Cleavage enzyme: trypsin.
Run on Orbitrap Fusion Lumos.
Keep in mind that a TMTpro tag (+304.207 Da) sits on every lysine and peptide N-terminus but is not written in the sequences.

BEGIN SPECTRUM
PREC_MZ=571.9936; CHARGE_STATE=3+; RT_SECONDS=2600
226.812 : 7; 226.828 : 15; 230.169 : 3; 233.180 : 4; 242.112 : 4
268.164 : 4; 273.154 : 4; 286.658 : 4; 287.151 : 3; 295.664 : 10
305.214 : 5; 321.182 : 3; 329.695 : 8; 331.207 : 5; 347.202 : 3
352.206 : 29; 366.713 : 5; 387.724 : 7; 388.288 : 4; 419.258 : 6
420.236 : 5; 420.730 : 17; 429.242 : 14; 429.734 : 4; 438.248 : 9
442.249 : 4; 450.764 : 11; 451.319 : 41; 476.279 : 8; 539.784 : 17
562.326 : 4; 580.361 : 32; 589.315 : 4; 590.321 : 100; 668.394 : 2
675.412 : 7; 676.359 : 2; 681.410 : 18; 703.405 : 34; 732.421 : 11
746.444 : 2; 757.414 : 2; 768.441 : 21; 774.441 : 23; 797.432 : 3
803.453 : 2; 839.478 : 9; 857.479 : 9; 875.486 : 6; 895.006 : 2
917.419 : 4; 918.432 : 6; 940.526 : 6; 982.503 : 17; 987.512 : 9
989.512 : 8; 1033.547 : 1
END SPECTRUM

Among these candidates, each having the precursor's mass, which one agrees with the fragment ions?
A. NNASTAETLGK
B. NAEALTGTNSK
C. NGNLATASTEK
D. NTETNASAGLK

NGNLATASTEK, listed as C. Matched b and y ions by option: 2 for A, 3 for B, 12 for C and 2 for D.

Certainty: confident, 99%
Assigned peaks:
y1 451.319
y2 580.361
y3 681.410
y4 768.441
y5 839.478
y6 940.526
b1 419.258
b2 476.279
b3 590.321
b4 703.405
b5 774.441
b6 875.486
b5-NH3 757.414
b6-H2O 857.479
a3 562.326
a4 675.412
a5 746.444
tag ion 305.214